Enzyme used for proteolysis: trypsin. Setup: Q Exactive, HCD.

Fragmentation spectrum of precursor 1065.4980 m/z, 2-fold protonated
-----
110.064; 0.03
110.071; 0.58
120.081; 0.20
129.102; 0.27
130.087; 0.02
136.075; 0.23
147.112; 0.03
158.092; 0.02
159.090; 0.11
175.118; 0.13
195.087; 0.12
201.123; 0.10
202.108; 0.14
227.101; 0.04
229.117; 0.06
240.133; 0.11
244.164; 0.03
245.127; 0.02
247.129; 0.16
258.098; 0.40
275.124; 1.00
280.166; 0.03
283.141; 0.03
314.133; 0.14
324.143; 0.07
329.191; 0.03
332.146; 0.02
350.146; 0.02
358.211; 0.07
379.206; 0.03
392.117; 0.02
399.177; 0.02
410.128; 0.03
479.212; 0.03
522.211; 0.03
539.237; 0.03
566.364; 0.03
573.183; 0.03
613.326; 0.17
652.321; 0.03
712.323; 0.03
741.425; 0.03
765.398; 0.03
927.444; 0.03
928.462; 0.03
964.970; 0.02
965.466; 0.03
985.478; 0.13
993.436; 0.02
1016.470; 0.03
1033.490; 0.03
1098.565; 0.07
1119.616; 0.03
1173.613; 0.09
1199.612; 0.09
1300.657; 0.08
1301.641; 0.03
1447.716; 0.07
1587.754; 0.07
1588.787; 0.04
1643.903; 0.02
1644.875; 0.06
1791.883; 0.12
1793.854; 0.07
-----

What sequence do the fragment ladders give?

Precursor at m/z 1065.4980 and 2+, hence neutral mass 2128.981 Da.

y series, reading in from the C-terminus, initial value water plus a proton (19.018):
y1 175.118: +156.100 = R
y3 379.206: +204.088 = a gap consistent with F + G
y4 539.237: +160.031 = C(+57.02)
y5 652.321: +113.084 = L/I
y6 765.398: +113.077 = L/I
y7 928.462: +163.064 = Y
y8 985.478: +57.016 = G
y9 1098.565: +113.087 = L/I
y10 1199.612: +101.047 = T
y11 1300.657: +101.045 = T
y12 1447.716: +147.059 = F
Spacing between the final y ion and MH+: 682.27 = a stretch of undetermined residues

b series, read from the N-terminus, beginning at a proton (1.007):
b2 275.124: +274.117 = perhaps H + H
b3 332.146: +57.022 = G
b4 479.212: +147.066 = F

b 479.212 plus y 1447.716 differs from the neutral mass plus two protons by 204.07 = a gap consistent with G + M(+15.99)

Together the steps give (274.117 Da)GF(204.07 Da)FTTLGYLLC[+57.0215](204.088 Da)R, with each open stretch written as its mass. I and L are not distinguished.

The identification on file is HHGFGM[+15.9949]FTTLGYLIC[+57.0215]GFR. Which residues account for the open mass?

274.117 = HH (calculated 274.118)
204.07 = GM[+15.9949] (calculated 204.057)
204.088 = GF (calculated 204.090)
Total: 2128.998 Da calculated, 2128.981 Da from the precursor.

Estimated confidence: highly likely, 90%
Ions assigned:
m/z 110.071: H immonium
m/z 120.081: F immonium
m/z 136.075: Y immonium
m/z 158.092: y1-NH3+
m/z 175.118: y1+
m/z 195.087: int. HG
m/z 247.129: a2+
m/z 275.124: b2+
m/z 314.133: b3-H2O+
m/z 332.146: b3+
m/z 379.206: y3+
m/z 399.177: int. HGFG
m/z 479.212: b4+
m/z 522.211: y4-NH3+
m/z 539.237: y4+
m/z 652.321: y5+
m/z 765.398: y6+
m/z 928.462: y7+
m/z 985.478: y8+
m/z 1098.565: y9+
m/z 1199.612: y10+
m/z 1300.657: y11+
m/z 1447.716: y12+
m/z 1791.883: y16-CH4SO+